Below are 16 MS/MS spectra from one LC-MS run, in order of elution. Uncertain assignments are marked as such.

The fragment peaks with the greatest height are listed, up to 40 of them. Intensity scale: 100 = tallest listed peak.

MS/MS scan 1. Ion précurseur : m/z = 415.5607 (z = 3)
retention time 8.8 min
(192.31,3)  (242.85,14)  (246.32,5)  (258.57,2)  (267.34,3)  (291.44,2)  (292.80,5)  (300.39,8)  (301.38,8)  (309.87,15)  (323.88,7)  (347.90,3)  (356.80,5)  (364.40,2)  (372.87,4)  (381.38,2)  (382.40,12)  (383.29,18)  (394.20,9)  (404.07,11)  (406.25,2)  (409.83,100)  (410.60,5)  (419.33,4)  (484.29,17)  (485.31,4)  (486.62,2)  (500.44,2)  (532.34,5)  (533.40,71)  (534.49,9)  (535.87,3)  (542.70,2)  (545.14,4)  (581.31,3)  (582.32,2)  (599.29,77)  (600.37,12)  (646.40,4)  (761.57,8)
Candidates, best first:
#1 (tmtpro)-NNIDTHAR: very high
Chemical formula: C45[13C]7H86N16[15N]2O17
Explained intensity: 78%
Organism: Homo sapiens
Peak assignments: {"y3 2+": 192.31, "y4 2+": 242.85, "y2": 246.32, "y5 2+": 300.39, "y6 2+": 356.80, "b4 2+": 381.38, "y3": 383.29, "prec-H2O 3+": 409.83, "b1": 419.33, "y4": 484.29, "y4 isotope": 485.31, "b6 2+": 500.44, "b2": 533.40, "b2 isotope": 534.49, "b7 2+": 535.87, "y5-H2O": 581.31, "y5": 599.29, "y5 isotope": 600.37, "b3": 646.40, "b4": 761.57}

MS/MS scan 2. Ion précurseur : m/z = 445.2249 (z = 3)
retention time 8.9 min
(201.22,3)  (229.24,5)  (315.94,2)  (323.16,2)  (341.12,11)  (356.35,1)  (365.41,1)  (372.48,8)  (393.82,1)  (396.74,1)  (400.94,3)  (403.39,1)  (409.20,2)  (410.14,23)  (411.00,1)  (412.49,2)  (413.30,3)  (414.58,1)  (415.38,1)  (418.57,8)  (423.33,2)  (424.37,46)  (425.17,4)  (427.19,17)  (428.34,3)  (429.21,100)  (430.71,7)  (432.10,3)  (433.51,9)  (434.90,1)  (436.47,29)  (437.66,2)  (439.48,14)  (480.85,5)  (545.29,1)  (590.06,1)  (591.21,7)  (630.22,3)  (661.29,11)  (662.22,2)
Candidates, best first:
#1 (tmtpro)-GNDLGNM(ox)HR: moderate
Peak assignments: {"b6-H2O 2+": 429.21, "prec-H2O 3+": 439.48, "b3": 591.21, "y5": 630.22}

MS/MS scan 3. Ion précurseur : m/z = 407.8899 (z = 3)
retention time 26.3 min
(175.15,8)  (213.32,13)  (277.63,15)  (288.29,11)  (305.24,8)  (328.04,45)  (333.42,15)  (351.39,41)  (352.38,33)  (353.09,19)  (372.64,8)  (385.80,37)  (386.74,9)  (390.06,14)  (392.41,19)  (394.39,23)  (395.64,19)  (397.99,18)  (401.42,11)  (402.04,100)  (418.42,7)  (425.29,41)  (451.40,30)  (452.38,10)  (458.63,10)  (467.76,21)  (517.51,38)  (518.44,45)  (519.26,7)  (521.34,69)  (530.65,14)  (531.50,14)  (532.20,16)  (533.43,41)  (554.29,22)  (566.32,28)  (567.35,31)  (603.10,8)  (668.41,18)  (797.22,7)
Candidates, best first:
#1 (tmtpro)-SEFEHIR: very high
Chemical formula: C48[13C]7H85N13[15N]2O16
Explained intensity: 40%
Organism: Homo sapiens
Peak assignments: {"y1": 175.15, "y3 2+": 213.32, "y4 2+ or y6 3+": 277.63, "y2": 288.29, "y5 2+": 351.39, "b1": 392.41, "prec-H2O 3+": 402.04, "y3": 425.29, "b5 2+": 467.76, "b2": 521.34, "y4": 554.29, "b3": 668.41}

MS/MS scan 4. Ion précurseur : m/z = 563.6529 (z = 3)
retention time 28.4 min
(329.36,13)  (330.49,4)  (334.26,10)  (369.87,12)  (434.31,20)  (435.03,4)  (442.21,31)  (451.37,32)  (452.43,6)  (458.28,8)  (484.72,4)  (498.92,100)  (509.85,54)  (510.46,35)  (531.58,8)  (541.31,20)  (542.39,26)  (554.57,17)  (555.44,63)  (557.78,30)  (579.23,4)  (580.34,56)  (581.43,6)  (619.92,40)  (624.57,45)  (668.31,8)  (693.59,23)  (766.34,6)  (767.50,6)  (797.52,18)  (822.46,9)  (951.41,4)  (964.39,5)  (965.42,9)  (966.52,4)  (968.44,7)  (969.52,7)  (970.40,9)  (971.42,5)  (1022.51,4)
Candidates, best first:
#1 (tmtpro)-HPQAEEIEK(tmtpro): very high
Chemical formula: C62[13C]14H123N15[15N]4O23
Explained intensity: 63%
Organism: Homo sapiens
Peak assignments: {"b3 2+": 334.26, "b4 2+": 369.87, "b5 2+ or y1-NH3": 434.31, "b1": 442.21, "y1": 451.37, "y1 isotope": 452.43, "b6 2+": 498.92, "b7 2+": 555.44, "prec-H2O 3+": 557.78, "y2": 580.34, "y2 isotope": 581.43, "b8 2+": 619.92, "y8 2+": 624.57, "y3": 693.59, "y4": 822.46, "y5": 951.41, "y6": 1022.51}

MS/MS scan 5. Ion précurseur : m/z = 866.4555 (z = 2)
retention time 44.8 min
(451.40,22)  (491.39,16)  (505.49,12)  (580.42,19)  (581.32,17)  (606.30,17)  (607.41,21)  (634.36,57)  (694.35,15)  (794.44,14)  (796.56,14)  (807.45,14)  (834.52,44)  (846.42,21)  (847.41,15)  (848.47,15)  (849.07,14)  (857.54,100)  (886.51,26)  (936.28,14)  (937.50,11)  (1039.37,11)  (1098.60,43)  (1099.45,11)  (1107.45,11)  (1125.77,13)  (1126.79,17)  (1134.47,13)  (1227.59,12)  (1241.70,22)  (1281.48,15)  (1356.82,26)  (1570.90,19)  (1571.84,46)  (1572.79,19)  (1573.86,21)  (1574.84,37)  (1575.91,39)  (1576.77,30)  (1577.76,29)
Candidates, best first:
#1 (tmtpro)-AEEPDNFSSK(tmtpro): very high
Chemical formula: C63[13C]14H120N14[15N]4O26
Explained intensity: 44%
Organism: Homo sapiens
Peak assignments: {"y1": 451.40, "b2": 505.49, "a3": 606.30, "y3-H2O": 607.41, "b3": 634.36, "b5": 846.42, "b5 isotope": 847.41, "prec-H2O 2+": 857.54, "y5": 886.51, "y7": 1098.60, "y7 isotope": 1099.45, "b7": 1107.45, "y8": 1227.59, "b9": 1281.48, "y9": 1356.82}

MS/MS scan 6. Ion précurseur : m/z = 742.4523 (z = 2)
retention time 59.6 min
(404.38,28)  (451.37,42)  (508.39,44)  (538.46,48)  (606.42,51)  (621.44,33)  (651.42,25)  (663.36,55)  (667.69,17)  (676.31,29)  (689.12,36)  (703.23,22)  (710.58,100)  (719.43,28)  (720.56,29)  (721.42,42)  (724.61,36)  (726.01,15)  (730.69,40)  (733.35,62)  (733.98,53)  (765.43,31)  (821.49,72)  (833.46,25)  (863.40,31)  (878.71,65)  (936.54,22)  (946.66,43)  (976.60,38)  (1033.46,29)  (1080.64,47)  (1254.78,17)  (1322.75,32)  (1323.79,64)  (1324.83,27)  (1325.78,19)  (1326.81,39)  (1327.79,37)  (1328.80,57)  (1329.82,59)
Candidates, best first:
#1 (tmtpro)-VSDINISK(tmtpro): very high
Chemical formula: C53[13C]14H116N12[15N]4O20
Explained intensity: 31%
Organism: Homo sapiens
Peak assignments: {"b1": 404.38, "y1": 451.37, "y2": 538.46, "b3": 606.42, "y3": 651.42, "b4": 719.43, "prec-H2O 2+": 733.35, "y4": 765.43, "b5": 833.46, "y5": 878.71, "b6": 946.66, "y7": 1080.64}

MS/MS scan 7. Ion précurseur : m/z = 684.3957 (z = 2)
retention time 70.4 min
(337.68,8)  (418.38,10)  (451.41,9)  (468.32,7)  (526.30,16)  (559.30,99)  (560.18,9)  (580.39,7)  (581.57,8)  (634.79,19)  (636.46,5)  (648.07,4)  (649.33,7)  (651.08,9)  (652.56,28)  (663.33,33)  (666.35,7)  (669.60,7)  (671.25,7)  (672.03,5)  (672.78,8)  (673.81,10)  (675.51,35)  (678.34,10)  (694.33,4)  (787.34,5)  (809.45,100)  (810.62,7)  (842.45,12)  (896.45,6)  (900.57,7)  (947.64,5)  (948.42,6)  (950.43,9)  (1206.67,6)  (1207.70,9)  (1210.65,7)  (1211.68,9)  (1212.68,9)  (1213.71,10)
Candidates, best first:
#1 (tmtpro)-YLLDSPSLR: high
Chemical formula: C56[13C]7H103N13[15N]2O18
Explained intensity: 53%
Organism: Homo sapiens
Peak assignments: {"y6 2+": 337.68, "b1": 468.32, "y5": 559.30, "y5 isotope": 560.18, "b2": 581.57, "a3": 666.35, "prec-H2O 2+": 675.51, "b3": 694.33, "y7": 787.34, "b4": 809.45, "b4 isotope": 810.62, "b5": 896.45, "y8": 900.57}

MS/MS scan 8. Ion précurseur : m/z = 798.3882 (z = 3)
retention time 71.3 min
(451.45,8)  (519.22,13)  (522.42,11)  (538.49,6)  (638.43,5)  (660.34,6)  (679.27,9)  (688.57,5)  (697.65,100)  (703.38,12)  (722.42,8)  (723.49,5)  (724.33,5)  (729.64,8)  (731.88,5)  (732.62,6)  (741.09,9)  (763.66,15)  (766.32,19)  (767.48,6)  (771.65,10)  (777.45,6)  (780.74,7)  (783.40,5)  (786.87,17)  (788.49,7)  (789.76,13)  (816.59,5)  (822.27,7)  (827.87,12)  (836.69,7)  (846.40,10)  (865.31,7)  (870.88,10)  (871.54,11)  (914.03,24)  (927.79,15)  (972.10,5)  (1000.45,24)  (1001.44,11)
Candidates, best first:
#1 (tmtpro)-QNLFQTGSNVSFSC(cam)GGETR: high
Chemical formula: C94[13C]7H158N28[15N]2O35S
Explained intensity: 42%
Organism: Homo sapiens
Peak assignments: {"y5": 519.22, "b3": 660.34, "y6": 679.27, "b10 2+": 697.65, "b11-H2O 2+": 731.88, "b11 2+": 741.09, "y7": 766.32, "y7 isotope": 767.48, "y9": 1000.45, "y9 isotope": 1001.44}

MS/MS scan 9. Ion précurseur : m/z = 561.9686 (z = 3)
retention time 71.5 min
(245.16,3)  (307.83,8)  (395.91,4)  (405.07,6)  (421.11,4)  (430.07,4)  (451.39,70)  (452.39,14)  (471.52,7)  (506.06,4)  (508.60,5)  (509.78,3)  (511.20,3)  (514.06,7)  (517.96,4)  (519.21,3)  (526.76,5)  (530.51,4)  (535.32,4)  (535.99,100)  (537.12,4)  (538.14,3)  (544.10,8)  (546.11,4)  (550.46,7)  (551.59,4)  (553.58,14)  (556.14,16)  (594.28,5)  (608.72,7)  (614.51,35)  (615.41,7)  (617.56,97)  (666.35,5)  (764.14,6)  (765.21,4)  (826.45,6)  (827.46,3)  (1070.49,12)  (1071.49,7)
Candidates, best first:
#1 (tmtpro)-FLTC(cam)DEYK(tmtpro): very high
Chemical formula: C64[13C]14H120N12[15N]4O22S
Explained intensity: 73%
Organism: Homo sapiens
Peak assignments: {"y2 2+": 307.83, "y4 2+": 430.07, "y1": 451.39, "b5 2+": 471.52, "b6 2+": 535.99, "prec-H2O 3+": 556.14, "y2": 614.51, "y2 isotope": 615.41, "b7 2+": 617.56, "b3": 666.35, "b4": 826.45, "b4 isotope": 827.46, "b6": 1070.49, "b6 isotope": 1071.49}

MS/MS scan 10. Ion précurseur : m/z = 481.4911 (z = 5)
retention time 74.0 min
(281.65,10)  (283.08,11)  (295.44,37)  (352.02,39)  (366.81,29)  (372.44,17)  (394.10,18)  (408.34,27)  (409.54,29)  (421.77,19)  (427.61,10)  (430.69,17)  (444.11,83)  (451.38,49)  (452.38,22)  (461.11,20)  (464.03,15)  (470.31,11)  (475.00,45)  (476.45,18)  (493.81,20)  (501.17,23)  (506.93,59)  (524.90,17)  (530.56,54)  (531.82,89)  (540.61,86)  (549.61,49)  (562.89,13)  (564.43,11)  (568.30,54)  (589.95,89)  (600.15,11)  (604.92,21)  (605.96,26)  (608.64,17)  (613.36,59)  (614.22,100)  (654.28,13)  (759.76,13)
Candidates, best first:
#1 (tmtpro)-FHLIAPNQVQHIHIK(tmtpro): very high
Chemical formula: C100[13C]14H181N27[15N]4O25
Explained intensity: 54%
Organism: Homo sapiens
Peak assignments: {"b2 2+": 295.44, "b5 2+": 444.11, "y1": 451.38, "y5 2+": 476.45, "y10 3+": 506.93, "y6 2+ or b7-H2O 2+": 540.61, "b7 2+": 549.61, "y2": 564.43, "y12 3+ or b12 3+": 568.30, "y7 2+": 589.95, "y13 3+": 605.96, "b8 2+": 613.36, "b13 3+": 614.22, "y10 2+": 759.76}

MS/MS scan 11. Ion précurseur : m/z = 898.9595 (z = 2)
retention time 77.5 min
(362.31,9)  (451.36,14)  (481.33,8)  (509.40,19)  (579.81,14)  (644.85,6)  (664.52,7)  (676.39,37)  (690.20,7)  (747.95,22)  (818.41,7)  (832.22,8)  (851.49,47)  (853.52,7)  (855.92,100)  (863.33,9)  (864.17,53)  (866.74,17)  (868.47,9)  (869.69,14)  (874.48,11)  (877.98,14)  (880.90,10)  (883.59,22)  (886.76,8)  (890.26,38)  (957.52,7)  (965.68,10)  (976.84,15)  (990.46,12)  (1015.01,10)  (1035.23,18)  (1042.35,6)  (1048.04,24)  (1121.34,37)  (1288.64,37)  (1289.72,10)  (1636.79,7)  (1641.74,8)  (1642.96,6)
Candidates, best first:
#1 (tmtpro)-GFPPEAINNFC(cam)AR: high
Chemical formula: C74[13C]7H122N20[15N]2O22S
Explained intensity: 19%
Organism: Homo sapiens
Peak assignments: {"b1": 362.31, "a2": 481.33, "b2": 509.40, "y11 2+": 644.85, "prec-H2O 2+": 890.26, "y8": 965.68, "y11": 1288.64, "y11 isotope": 1289.72}

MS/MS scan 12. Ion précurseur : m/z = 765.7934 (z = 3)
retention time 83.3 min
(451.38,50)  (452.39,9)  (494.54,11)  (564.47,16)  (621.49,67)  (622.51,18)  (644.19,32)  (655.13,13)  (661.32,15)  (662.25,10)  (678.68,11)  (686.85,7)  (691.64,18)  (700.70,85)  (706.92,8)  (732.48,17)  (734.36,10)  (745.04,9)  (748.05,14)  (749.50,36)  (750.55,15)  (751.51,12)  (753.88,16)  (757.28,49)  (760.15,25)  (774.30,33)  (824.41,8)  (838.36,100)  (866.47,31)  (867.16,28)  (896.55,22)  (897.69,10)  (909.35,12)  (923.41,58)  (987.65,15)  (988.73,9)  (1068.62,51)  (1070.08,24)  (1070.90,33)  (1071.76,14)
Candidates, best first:
#1 (tmtpro)-SRPGSVVPTTLFQGIK(tmtpro): very high
Chemical formula: C92[13C]14H177N23[15N]4O28
Explained intensity: 70%
Organism: Homo sapiens
Peak assignments: {"y1": 451.38, "y1 isotope": 452.39, "b7 2+": 494.54, "y2": 564.47, "y3": 621.49, "y3 isotope": 622.51, "b10 2+": 644.19, "y9 2+": 655.13, "b11-H2O 2+": 691.64, "b11 2+": 700.70, "y4-NH3": 732.48, "y11-H2O 2+": 745.04, "y4": 749.50, "y4 isotope": 750.55, "y11 2+": 753.88, "prec-H2O 3+": 760.15, "b12 2+": 774.30, "b13 2+": 838.36, "b14 2+": 866.47, "y5": 896.55, "y5 isotope": 897.69, "b15 2+": 923.41, "b7": 987.65, "b7 isotope": 988.73}

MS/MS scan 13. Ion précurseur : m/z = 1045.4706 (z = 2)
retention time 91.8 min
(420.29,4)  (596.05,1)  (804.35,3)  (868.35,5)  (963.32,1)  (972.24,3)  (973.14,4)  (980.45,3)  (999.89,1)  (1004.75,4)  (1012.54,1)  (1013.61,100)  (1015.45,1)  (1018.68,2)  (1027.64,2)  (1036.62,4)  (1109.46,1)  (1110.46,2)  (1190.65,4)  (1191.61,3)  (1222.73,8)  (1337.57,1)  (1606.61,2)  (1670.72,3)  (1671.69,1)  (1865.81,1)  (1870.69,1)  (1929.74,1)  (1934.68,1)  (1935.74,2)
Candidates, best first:
#1 (tmtpro)-DM(ox)GEDLEC(cam)LC(cam)QIMR: high
Chemical formula: C77[13C]7H141N21[15N]2O30S4
Explained intensity: 20%
Organism: Homo sapiens
Peak assignments: {"b1": 420.29, "b5": 868.35, "y7": 980.45, "prec-H2O 2+": 1036.62, "y8": 1109.46, "b7": 1110.46, "y9": 1222.73, "y10": 1337.57, "y13": 1670.72, "b11": 1671.69}

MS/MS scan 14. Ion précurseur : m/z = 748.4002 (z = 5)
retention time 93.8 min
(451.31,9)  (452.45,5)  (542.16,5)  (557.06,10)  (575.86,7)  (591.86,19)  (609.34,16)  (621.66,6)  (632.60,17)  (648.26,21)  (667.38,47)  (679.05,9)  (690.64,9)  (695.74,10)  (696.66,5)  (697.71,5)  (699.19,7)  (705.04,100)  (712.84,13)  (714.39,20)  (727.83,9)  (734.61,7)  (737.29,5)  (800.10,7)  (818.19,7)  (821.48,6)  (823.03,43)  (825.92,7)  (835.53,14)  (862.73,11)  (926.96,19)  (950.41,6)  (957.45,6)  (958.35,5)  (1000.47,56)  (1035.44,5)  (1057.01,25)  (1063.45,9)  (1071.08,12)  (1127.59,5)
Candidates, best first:
#1 (tmtpro)-FPDEDEILEK(tmtpro)DEALEDEDNK(tmtpro)K(tmtpro): high
Chemical formula: C139[13C]28H265N29[15N]8O57
Explained intensity: 11%
Organism: Homo sapiens
Peak assignments: {"y1": 451.31, "y4 2+": 557.06, "y5 2+": 621.66, "y6 2+": 679.05, "y8 2+": 800.10, "y13 3+": 825.92, "y9 2+": 835.53, "y11 2+": 957.45}

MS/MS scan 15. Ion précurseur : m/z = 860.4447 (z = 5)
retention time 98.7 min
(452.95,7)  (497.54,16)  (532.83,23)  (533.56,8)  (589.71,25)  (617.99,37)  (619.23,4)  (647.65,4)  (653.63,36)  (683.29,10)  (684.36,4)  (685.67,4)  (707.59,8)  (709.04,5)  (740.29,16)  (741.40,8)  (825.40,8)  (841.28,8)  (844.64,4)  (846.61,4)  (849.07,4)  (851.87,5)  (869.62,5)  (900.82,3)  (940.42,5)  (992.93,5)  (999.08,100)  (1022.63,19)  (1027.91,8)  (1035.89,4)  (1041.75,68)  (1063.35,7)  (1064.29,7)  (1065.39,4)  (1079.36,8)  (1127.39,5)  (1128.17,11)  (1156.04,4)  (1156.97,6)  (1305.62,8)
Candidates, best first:
#1 (tmtpro)-EEETEAAIGAPPTATEGPETK(tmtpro)PVLM(ox)ALAEGPGAEGPR: low
Peak assignments: {"b6 2+": 497.54, "b7 2+": 532.83, "b8 2+": 589.71, "b9 2+": 617.99, "y7": 683.29, "y7 isotope": 684.36, "y8": 740.29, "y8 isotope": 741.40, "y10": 940.42, "y28 3+": 1022.63, "b10": 1305.62}

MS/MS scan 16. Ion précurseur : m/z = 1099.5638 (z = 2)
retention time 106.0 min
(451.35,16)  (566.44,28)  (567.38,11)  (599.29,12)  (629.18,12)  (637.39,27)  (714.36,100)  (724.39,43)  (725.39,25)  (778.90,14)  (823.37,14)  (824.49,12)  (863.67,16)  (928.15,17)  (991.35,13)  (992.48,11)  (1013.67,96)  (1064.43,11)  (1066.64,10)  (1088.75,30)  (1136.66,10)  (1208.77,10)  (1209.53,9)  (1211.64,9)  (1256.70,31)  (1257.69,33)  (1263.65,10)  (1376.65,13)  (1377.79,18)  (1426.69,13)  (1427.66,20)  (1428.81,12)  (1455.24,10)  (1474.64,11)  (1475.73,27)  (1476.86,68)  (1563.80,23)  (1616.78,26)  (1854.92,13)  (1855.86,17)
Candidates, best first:
#1 (ac)-AM(ox)ESTATAAVAAELVSADK(tmtpro): very high
Chemical formula: C86[13C]7H157N21[15N]2O35S
Explained intensity: 24%
Organism: Homo sapiens
Peak assignments: {"y1": 451.35, "y2": 566.44, "y2 isotope": 567.38, "y3": 637.39, "y4": 724.39, "y4 isotope": 725.39, "y5": 823.37, "b10": 991.35, "y8": 1136.66, "y11": 1377.79, "b15": 1474.64}

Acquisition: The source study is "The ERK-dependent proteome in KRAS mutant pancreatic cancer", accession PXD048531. Source species: Homo sapiens. Sample details: material: cultured cells; health: pancreatic ductal adenocarcinoma (KRAS mutant); extract: total peptides (global proteome); multiplexed conditions: SCH772984 1 uM vs vehicle (DMSO), 1 h and 24 h; fraction: 8. The peptides come from proteins digested with trypsin. Fragmentation by CID; spectra measured on Orbitrap Fusion Lumos. Fragment tolerance: 0.5 m/z.